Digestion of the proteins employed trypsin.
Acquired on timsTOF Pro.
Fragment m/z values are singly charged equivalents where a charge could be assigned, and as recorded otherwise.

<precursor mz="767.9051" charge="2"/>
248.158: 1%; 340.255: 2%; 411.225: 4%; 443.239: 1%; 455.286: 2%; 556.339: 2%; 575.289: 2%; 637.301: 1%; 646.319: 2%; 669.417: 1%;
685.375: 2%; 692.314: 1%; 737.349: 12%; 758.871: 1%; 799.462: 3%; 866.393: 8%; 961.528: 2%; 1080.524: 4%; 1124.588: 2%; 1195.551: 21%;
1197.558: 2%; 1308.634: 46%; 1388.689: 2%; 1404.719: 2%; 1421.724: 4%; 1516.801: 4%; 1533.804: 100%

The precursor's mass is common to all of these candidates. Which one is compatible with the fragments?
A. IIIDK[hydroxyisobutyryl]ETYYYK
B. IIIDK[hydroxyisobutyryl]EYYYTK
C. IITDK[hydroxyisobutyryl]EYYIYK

(B)

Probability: 90%
Annotated peaks:
- 1308.634: y9
- 1195.551: y8
- 737.349: y5
- 866.393: y6
- 1080.524: y7
- 411.225: y3
- 1421.724: y10
- 1388.689: b10
- 340.255: b3
- 455.286: b4
- 961.528: b7
- 1124.588: b8
- 669.417: b5
- 248.158: y2